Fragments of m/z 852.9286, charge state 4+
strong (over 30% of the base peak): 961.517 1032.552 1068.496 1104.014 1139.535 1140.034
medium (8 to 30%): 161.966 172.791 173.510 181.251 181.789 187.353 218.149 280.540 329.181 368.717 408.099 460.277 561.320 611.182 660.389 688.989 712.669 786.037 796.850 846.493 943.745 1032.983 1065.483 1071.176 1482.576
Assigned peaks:
1140.034 → b22 2+ 13C
1139.535 → b22 2+
1104.014 → b21 2+
961.517 → y9
1032.552 → y10
1068.496 → b20 2+
688.989 → b19 3+
1032.983 → b19 2+
660.389 → y6
561.320 → y5
712.669 → b20 3+
1065.483 → b10
846.493 → y8
329.181 → y3-H2O
460.277 → y4
218.149 → y2
Putative peptide: VTLETGDHPDPDAGRFEQVAAAVADSVVTIEAK
Estimated probability: 0.90
Mods: none
Formula: C147H234N40O53
Matched intensity: 73%
Backbone bonds with an ion: 12 of 32
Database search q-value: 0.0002
Precursor neutral mass: 3407.685 Da

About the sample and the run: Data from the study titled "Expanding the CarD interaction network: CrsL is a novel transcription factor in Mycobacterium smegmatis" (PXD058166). Organism(s): Mycolicibacterium smegmatis. Experimental condition: material: cells; genotype: wild type (untagged); time: stationary phase (24 h); medium: Middlebrook 7H9 with 0.2% glycerol and 0.05% Tween 80; extract: anti-FLAG immunoprecipitation eluate. The protease here was trypsin. Acquisition: HCD on Orbitrap Fusion Lumos.